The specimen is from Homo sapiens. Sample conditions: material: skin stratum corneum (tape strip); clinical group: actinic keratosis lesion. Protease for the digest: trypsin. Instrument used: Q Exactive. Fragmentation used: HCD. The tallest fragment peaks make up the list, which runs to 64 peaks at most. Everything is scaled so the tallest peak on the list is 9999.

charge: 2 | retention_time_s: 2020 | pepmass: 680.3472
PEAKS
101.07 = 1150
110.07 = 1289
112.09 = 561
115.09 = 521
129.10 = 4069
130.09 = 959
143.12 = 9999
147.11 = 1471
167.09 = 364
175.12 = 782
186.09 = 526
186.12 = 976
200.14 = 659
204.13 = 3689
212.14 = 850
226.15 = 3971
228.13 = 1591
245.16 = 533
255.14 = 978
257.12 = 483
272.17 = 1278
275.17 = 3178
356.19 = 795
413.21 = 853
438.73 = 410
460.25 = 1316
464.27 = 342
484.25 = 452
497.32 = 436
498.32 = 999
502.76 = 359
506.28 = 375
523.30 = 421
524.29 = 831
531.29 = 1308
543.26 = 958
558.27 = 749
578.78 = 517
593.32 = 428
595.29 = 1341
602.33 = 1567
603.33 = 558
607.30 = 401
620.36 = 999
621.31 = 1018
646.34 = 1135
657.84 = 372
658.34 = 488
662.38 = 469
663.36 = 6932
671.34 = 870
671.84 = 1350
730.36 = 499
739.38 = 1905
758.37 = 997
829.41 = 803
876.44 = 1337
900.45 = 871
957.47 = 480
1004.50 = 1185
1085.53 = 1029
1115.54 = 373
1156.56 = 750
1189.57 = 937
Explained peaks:
- 147.11: y1
- 204.13: y2
- 275.17: y3
- 460.25: y5
- 531.29: y6
- 602.33: y7
- 739.38: y8
- 876.44: y9
- 438.73: y9^2+
- 1004.50: y11
- 502.76: y11^2+
- 1189.57: y13
- 595.29: y13^2+
- 228.13: b2
- 356.19: b3
- 413.21: b4
- 484.25: b5
- 621.31: b6
- 758.37: b7
- 829.41: b8
- 900.45: b9
- 957.47: b10
- 1085.53: b11
- 543.26: b11^2+
- 1156.56: b12
- 578.78: b12^2+
- 607.30: b13^2+
- 129.10: y1-H2O
- 130.09: y1-NH3
- 186.12: y2-H2O
- 1115.54: y12-NH3
- 558.27: y12-NH3^2+
- 143.12: a1
- 200.14: a2
- 593.32: a6
- 671.34: p-H2O^2+
- 671.84: p-NH3^2+
- 186.09: internal GQ
- 257.12: internal QGA
- 101.07: Q immonium
- 110.07: H immonium
Rank 1: (cam)-LGQGAHHAAGQAGK
Estimated confidence: fairly high
Calculated mass: 1358.6803 Da; Matched intensity: 69%; Cleavages seen: 13 of 13; Source protein: Suprabasin (SBSN, Q6UWP8); Residues the ladder does not order: none